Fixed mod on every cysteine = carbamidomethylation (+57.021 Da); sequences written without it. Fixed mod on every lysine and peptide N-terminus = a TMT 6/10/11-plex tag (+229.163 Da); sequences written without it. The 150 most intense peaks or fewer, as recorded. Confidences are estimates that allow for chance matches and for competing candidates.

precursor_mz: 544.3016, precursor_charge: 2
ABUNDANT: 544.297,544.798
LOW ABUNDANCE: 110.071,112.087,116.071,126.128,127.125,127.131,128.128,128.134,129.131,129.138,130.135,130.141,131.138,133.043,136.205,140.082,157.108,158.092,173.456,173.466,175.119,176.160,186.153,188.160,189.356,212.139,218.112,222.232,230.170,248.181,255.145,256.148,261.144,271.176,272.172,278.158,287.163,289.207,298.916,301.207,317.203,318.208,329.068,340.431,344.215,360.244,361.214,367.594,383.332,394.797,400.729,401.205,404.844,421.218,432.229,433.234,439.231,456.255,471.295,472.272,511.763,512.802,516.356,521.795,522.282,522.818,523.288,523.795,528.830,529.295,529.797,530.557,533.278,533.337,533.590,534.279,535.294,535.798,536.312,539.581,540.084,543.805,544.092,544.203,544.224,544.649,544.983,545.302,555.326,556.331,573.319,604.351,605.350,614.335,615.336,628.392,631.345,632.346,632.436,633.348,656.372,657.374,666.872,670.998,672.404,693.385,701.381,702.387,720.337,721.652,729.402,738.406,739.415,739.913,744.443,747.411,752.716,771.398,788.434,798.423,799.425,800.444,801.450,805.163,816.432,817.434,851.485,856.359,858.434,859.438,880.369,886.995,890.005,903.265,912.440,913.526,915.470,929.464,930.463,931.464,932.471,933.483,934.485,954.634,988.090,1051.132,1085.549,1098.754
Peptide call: SDTVPSPR
Match probability: 99%
PTMs: only the fixed ones
Formula: C43[13C]4H79N12[15N]O16
Mass error: +1.3 ppm
Cleavages seen: 7 of 7
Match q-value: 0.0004
Order taken from the database: none
Peak labels:
m/z 544.30: parent^2
m/z 544.80: parent^2+i
m/z 632.35: b4
m/z 255.15: y2-17
m/z 656.37: y6
m/z 127.13: reporter
m/z 131.14: reporter
m/z 432.23: b2
m/z 130.14: reporter
m/z 230.17: tag ion
m/z 816.43: b6
m/z 175.12: y1
m/z 533.28: b3
m/z 129.14: reporter
m/z 128.13: reporter
m/z 127.13: reporter
m/z 128.13: reporter
m/z 129.13: reporter
m/z 535.29: parent-18^2
m/z 535.80: parent-18^2+i
m/z 633.35: b4+i
m/z 130.14: reporter
m/z 439.23: y4-17
m/z 456.26: y4
m/z 545.30: parent^2+2i
m/z 657.37: y6+i
m/z 126.13: reporter
m/z 817.43: b6+i
m/z 604.35: a4
m/z 771.40: y7
m/z 798.42: b6-18
m/z 272.17: y2
m/z 614.34: b4-18
m/z 158.09: y1-17
m/z 788.43: a6
m/z 555.33: y5
m/z 729.40: b5
m/z 289.21: a1
m/z 433.23: b2+i
m/z 112.09: Imm-R-17
m/z 317.20: b1
m/z 534.28: b3+i
m/z 256.15: y2-17+i
m/z 605.35: a4+i
m/z 799.43: b6-18+i
m/z 615.34: b4-18+i
m/z 556.33: y5+i
m/z 157.11: y1-18

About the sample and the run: The sample comes from Homo sapiens. The study asks why semen from a short ejaculatory abstinence gives better sperm quality and IVF outcomes. Normal men gave a semen sample after 3–7 days of abstinence and a second one after 1–3 hours, and sperm proteomes and protein lysine modifications were compared between the two abstinence periods. Experimental condition: material: sperm from semen; clinical group: normal. The digestion used trypsin. The instrument was Orbitrap Fusion, and the fragmentation method was HCD.